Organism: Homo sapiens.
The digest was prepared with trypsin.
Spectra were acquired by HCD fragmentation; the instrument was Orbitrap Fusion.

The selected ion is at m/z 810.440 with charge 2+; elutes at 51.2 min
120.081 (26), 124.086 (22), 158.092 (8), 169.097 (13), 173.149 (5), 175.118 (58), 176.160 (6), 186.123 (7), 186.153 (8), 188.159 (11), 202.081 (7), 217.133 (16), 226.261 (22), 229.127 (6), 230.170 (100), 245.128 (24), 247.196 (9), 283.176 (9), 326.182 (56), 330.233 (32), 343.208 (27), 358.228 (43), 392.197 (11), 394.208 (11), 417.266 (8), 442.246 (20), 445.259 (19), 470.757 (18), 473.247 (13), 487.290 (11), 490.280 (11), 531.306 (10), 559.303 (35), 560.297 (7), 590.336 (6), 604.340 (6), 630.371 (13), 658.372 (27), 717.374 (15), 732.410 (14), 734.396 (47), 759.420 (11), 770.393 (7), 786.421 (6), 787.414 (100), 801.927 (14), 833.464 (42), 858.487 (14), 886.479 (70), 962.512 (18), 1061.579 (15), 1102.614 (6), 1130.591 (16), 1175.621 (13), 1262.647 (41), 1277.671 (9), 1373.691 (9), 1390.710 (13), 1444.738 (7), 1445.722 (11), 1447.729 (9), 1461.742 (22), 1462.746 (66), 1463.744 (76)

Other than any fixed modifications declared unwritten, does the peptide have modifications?
Yes. Modification entry: a TMT 6/10/11-plex tag on the N-terminus.

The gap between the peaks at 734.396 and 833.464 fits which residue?
The separation is 99.068, consistent with valine (V) at residue mass 99.068.

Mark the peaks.
175.12 y1
343.21 y3
490.28 y4
734.40 y6
833.46 y7
962.51 y8
1061.58 y9
1175.62 y10
1262.65 y11
358.23 b1
445.26 b2
559.30 b3
658.37 b4
787.41 b5
886.48 b6
1130.59 b8
1277.67 b9
158.09 y1-NH3
229.13 y2-NH3
326.18 y3-NH3
473.25 y4-NH3
717.37 y6-NH3
770.39 b5-NH3
330.23 a1
417.27 a2
531.31 a3
759.42 a5
858.49 a6
1102.61 a8
801.93 p-NH3++
169.10 internal-PA
202.08 internal-SN
217.13 internal-PF-CO
245.13 internal-PF
392.20 internal-PFF
120.08 immonium F
230.17 whole tag

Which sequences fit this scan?
[TMT6plex]-QSNVEVPFFPAR (confident)

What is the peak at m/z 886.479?
The ion at m/z 886.479 is b6, corresponding to the first 6 residues (QSNVEV), charge 1+.

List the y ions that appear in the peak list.
y1, y3, y4, y6, y7, y8, y9, y10 and y11.